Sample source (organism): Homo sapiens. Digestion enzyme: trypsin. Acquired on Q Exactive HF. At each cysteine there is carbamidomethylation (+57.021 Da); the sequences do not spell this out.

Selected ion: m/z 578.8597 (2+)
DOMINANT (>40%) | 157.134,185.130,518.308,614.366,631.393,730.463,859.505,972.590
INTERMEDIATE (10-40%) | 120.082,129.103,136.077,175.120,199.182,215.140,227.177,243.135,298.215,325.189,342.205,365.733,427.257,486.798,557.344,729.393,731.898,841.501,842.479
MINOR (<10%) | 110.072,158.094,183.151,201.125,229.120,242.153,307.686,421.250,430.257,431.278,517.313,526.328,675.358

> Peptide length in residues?
10 residues.

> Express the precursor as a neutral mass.
By the relation M = (m/z − 1.00728) × 2, M is 1155.705 Da.

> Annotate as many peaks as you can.
157.134: a2
158.094: y1-NH3
175.120: y1
185.130: b2
199.182: internal LL-CO
201.125: internal LS
215.140: internal LE-CO
227.177: internal LL
229.120: internal EV
243.135: internal LE
298.215: b3
307.686: y5-NH3²⁺
342.205: internal LEV
365.733: y6²⁺
421.250: y7-H2O²⁺
427.257: b4
430.257: y7²⁺
431.278: y3
486.798: y8²⁺
518.308: y4
526.328: b5
614.366: y5-NH3
631.393: y5
730.463: y6
841.501: y7-H2O
842.479: y7-NH3
859.505: y7
972.590: y8

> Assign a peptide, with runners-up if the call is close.
ALLEVLSQKR - 99%

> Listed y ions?
y1, y3, y4, y5, y6, y7 and y8.

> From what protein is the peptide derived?
Filamin-B (FLNB, O75369), residues 52 to 61 (not unique: other genes encoding it, 1).